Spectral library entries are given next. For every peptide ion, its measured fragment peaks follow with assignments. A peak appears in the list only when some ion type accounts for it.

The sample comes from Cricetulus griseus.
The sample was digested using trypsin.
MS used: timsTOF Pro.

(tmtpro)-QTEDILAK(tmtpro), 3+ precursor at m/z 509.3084
778.387[100] (b4)
522.354[44] (y2)
451.318[28] (y1)
534.319[24] (b2)
433.273[21] (b1)
663.362[17] (b3)
635.435[15] (y3)
305.215[12] (cleaved tag)
516.309[6] (b2-H2O)
405.277[6] (a1)
760.378[5] (b4-H2O)
506.325[5] (a2)
645.352[3] (b3-H2O)
635.370[3] (a3)
517.294[2] (b2-NH3)
Certainty: 99%

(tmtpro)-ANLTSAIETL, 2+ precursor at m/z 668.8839
862.494[100] (b6)
773.442[90] (b5-H2O)
490.294[63] (b2)
791.457[38] (b5)
603.373[33] (b3)
704.423[28] (b4)
834.499[16] (a6)
215.136[15] (y2-H2O)
575.380[11] (a3)
975.564[11] (b7)
686.414[9] (b4-H2O)
376.247[8] (b1)
233.147[6] (y2)
329.180[6] (NLT internal)
Certainty: 99%